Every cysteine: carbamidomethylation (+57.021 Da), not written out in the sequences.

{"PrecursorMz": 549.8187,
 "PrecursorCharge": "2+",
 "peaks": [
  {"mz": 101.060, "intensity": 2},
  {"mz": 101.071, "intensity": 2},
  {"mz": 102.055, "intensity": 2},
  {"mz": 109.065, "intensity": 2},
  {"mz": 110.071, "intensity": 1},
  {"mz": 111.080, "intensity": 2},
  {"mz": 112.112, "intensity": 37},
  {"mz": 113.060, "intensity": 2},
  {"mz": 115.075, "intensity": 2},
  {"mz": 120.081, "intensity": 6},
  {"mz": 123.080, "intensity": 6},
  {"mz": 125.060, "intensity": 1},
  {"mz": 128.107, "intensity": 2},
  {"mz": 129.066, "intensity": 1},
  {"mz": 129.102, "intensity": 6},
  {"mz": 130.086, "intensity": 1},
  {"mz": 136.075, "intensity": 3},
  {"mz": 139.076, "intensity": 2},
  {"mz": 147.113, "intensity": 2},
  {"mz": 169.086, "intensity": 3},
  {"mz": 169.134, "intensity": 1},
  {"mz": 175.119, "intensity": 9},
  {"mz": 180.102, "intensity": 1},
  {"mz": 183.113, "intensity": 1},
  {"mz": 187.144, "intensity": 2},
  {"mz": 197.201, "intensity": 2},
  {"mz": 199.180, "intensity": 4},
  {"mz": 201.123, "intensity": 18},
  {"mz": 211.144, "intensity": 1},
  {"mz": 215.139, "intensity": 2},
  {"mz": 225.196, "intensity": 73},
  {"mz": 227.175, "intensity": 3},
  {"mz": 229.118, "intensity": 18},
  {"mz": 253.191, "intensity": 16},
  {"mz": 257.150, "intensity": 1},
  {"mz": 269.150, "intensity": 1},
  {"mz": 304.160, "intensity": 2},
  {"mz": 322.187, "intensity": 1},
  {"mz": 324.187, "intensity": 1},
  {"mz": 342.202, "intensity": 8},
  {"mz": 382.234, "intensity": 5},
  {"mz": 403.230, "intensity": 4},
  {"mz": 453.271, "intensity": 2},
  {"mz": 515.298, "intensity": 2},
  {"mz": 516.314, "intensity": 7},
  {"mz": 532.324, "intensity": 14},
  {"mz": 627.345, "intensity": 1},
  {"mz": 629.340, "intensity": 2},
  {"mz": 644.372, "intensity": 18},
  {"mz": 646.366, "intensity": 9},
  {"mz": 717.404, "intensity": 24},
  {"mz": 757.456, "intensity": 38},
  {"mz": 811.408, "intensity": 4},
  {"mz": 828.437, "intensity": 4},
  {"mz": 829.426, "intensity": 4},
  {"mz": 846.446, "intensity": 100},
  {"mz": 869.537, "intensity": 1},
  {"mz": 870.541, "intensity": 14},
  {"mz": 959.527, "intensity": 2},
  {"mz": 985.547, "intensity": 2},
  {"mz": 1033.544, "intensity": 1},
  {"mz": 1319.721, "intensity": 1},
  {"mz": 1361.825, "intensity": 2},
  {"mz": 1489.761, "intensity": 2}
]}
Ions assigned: y1 = 175.119, y2 = 322.187, y4 = 532.324, y5 = 646.366, y6 = 717.404, y7 = 846.446, y8 = 959.527, b2 = 253.191, b3 = 382.234, b4 = 453.271, y4-NH3 = 515.298, y5-NH3 = 629.340, y7-H2O = 828.437, y7-NH3 = 829.426, a1 = 112.112, a2 = 225.196, PL internal = 211.144, Imm-E = 102.055, Imm-F = 120.081
Peptide: (+26)-LIEANPLFR
Reliability: favoured

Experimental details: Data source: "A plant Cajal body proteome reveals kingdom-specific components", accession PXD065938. This one is from Nicotiana benthamiana. Recorded for this sample: material: leaf nuclear fractions and isolated Cajal bodies; extract: fluorescence-activated sorted nuclei and particles, crosslink reversed; method: label-free, Orbitrap Exploris 480, top20 HCD; pooled peak list. The proteins underwent trypsin digestion. Peaks come from MaxQuant's processed lists, in which most multiply charged fragments are given as 1+.